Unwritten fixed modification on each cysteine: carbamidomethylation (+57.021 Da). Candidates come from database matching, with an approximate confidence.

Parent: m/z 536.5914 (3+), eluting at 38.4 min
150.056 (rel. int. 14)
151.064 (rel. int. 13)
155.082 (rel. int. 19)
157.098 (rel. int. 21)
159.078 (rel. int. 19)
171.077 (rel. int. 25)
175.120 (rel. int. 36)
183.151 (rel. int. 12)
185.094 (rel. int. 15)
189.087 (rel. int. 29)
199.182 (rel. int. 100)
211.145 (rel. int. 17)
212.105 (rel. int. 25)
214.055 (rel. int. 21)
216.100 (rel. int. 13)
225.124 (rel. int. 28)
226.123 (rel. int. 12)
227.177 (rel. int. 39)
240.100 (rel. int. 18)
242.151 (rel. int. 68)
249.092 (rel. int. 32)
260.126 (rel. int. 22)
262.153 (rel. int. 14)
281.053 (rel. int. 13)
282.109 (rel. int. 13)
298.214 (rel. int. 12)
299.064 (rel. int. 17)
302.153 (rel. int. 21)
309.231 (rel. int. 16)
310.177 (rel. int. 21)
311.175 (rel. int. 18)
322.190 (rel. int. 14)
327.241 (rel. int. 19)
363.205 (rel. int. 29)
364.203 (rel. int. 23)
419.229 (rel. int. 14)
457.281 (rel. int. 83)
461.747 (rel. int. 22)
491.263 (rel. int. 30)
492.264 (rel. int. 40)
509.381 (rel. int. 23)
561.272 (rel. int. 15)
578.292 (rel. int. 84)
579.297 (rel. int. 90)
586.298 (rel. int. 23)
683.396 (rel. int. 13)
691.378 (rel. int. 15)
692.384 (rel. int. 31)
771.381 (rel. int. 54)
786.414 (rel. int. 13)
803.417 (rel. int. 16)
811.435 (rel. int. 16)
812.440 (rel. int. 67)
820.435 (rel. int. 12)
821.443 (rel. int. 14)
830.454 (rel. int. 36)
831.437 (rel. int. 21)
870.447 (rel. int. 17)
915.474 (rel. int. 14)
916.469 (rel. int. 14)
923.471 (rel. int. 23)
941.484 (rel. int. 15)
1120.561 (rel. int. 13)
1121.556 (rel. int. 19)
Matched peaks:
419.229 y5
771.381 y9
870.447 y10 +V
586.298 y13++ +PGF
249.092 b2 +TM[Oxidation]
185.094 b2-CH4SO
Top candidate: TM[Oxidation]TSPGFVGSAHSAGGK [90%]
Elemental formula: C67H106N20O24S
Theoretical neutral mass: 1606.7410 Da
Mass error: +7.1 ppm
Explained intensity: 9%
Bond coverage: 5 of 16
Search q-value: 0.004
Organism: Bombyx mori
Residues whose order the peaks leave open: T1-M2, T3-S4, P5-F7, G9-H12, S13-K17

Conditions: Species sampled: Bombyx mori. Experimental condition: material: whole animal; time: egg, freshly laid (white); stage: egg. enzyme=trypsin. Fragmentation by HCD; spectra measured on Orbitrap Exploris 480.